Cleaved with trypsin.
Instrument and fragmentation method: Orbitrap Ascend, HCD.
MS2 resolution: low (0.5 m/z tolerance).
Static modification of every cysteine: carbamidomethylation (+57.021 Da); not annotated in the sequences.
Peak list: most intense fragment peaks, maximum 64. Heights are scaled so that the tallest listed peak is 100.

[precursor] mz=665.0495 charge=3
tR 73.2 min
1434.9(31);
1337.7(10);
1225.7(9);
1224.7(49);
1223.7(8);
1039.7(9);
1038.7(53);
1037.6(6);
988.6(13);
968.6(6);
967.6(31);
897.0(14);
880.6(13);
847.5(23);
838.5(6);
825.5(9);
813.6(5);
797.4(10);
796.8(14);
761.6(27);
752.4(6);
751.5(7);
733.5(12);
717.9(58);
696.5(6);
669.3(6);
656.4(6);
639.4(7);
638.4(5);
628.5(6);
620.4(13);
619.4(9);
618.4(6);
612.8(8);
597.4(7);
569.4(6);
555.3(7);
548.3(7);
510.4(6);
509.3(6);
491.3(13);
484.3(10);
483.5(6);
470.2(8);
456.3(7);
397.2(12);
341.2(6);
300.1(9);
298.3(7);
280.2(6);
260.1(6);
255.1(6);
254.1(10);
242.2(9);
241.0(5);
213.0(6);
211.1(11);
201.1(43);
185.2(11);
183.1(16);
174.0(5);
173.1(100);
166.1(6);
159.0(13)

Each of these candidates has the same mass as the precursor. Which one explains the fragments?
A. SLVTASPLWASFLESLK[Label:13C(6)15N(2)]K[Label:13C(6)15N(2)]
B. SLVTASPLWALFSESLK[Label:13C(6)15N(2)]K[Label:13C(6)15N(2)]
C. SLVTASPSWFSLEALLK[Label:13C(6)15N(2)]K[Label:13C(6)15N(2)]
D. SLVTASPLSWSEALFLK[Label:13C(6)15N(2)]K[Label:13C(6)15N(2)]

Chosen: A (SLVTASPLWASFLESLK[Label:13C(6)15N(2)]K[Label:13C(6)15N(2)]).

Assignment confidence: 99%
What each peak is:
m/z 159.0: imm(W)
m/z 173.1: a2
m/z 183.1: b2-H2O
m/z 201.1: b2
m/z 280.2: b6^2
m/z 300.1: b3
m/z 484.3: y8^2
m/z 491.3: y4
m/z 548.3: b11-H2O^2
m/z 612.8: y10^2
m/z 620.4: y5
m/z 638.4: b7-H2O
m/z 656.4: b7
m/z 669.3: y11^2
m/z 717.9: y12^2
m/z 733.5: y6
m/z 751.5: b8-H2O
m/z 761.6: y13^2
m/z 796.8: y14^2
m/z 838.5: y15-H2O^2
m/z 847.5: y15^2
m/z 880.6: y7
m/z 897.0: y16^2
m/z 967.6: y8
m/z 968.6: y8 iso1
m/z 1038.7: y9
m/z 1039.7: y9 iso1
m/z 1224.7: y10
m/z 1225.7: y10 iso1
m/z 1337.7: y11
m/z 1434.9: y12